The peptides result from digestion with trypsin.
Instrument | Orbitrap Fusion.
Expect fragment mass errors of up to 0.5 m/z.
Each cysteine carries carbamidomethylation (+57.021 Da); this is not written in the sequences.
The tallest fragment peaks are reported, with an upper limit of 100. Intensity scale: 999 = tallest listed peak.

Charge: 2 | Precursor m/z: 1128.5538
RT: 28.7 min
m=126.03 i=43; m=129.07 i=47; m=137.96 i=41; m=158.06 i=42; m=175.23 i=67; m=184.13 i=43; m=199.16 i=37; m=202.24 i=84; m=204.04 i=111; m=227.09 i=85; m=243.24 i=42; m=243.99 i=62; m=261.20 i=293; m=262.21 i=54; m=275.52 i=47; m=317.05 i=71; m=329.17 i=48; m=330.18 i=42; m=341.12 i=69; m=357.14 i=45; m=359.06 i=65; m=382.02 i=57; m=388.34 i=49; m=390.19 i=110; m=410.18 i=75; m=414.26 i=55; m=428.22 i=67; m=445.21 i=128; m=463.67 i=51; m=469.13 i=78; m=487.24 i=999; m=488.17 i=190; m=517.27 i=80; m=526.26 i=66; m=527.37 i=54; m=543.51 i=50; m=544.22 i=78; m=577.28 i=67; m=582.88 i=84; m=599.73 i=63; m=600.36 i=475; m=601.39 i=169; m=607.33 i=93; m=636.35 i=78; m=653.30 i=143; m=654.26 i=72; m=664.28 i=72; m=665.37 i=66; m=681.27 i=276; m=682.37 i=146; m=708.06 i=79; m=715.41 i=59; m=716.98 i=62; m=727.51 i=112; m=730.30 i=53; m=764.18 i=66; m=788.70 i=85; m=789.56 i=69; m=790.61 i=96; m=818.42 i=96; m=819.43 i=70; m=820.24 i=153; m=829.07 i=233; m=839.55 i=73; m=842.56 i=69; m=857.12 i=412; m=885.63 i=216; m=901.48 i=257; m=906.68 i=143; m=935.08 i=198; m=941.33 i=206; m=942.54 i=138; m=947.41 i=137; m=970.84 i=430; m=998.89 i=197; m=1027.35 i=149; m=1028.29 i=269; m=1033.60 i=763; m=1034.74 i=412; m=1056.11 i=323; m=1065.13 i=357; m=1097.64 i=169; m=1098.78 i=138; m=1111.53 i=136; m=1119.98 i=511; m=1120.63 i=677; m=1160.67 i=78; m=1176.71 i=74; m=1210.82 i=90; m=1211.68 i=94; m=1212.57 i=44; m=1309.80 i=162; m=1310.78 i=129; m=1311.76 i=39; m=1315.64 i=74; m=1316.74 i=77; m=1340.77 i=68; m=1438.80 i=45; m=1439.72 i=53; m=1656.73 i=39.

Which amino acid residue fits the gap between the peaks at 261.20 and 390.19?
Spacing 128.99 -> glutamate (E), residue mass 129.04.

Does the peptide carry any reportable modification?
No modifications to list.

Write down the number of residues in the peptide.
21 residues long.

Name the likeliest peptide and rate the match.
1. NSDAGVHHEVLRPEDIPEGGK (confidence 99%)

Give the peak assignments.
ion	m/z
y1-H2O+	129.07
b2-H2O+	184.13
b2+	202.24
y2+	204.04
y3-H2O+	243.24
y3+	261.20
b3+	317.05
y4+	390.19
b5-NH3+	428.22
b5+	445.21
y5+	487.24
y5+ isotope	488.17
b6-H2O+	526.26
b6+	544.22
y6+	600.36
y6+ isotope	601.39
a7+	653.30
b7-NH3+	664.28
b7+	681.27
b7+ isotope	682.37
y7+	715.41
y14++	788.70
b8+	818.42
b15++	829.07
y15++	857.12
b16++	885.63
y16++	906.68
y17++	935.08
y9+	941.33
b9+	947.41
y18++	970.84
y19++	1028.29
y10+	1097.64
y10+ isotope	1098.78
p-H2O++	1119.98
y11+	1210.82
y12+	1309.80
y12+ isotope	1310.78
b12+	1315.64
y13+	1438.80
b15+	1656.73

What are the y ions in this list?
y2, y3, y4, y5, y6, y7, y9, y10, y11, y12, y13, y14, y15, y16, y17, y18 and y19.

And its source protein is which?
ESX-1 secretion-associated protein EspK (MSMEG_0071, A0QNK1), residues 617 to 637 (shared; other genes: 1).

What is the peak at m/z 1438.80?
The peak at m/z 1438.80 belongs to y13+, i.e. the last 13 residues (EVLRPEDIPEGGK), charge 1+.

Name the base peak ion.
The ion at m/z 487.24 is y5+, corresponding to the last 5 residues (PEGGK), charge 1+.